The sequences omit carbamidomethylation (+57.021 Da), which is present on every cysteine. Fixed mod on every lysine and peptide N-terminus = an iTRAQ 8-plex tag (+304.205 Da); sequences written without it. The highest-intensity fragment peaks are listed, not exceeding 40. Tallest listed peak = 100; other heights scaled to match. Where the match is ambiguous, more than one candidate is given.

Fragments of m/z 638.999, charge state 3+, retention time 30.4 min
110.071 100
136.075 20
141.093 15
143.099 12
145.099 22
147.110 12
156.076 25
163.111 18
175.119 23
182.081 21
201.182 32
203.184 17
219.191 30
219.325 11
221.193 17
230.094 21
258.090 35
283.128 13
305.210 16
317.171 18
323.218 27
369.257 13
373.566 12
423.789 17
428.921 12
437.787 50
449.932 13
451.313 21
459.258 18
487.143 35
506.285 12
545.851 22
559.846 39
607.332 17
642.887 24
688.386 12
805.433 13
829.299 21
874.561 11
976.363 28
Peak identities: 110.071 [imm(H)]; 437.787 [b2^2]; 559.846 [b4^2]; 182.081 [y1]; 136.075 [imm(Y)]; 305.210 [intact tag]; 369.257 [b1^2]; 283.128 [y2]; 688.386 [b6^2]; 874.561 [b2]
Possible sequences:
1. KHPFPCPCTY: 99%
Molecular formula: C73[13C]14H131N21[15N]2O21S2
Matched intensity: 33%
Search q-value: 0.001
Protein: NADPH--cytochrome P450 reductase (C7M84_005903, A0A3R7MG60)
Residues: 368-377
Stretches of unproven order: P3-F4, P5-C6, P7-C8

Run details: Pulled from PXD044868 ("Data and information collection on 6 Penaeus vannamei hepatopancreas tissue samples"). The sample was sourced from Penaeus vannamei. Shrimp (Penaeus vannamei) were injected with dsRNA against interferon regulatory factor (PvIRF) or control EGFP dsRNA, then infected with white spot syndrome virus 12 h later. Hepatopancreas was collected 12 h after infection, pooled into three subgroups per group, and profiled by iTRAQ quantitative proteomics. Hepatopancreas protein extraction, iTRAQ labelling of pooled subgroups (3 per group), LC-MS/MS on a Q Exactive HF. The sample: material: hepatopancreas; treatment: white spot syndrome virus infection; time: 12 h post infection. Proteins were subjected to digestion with trypsin. For these measurements the instrument was Q Exactive HF.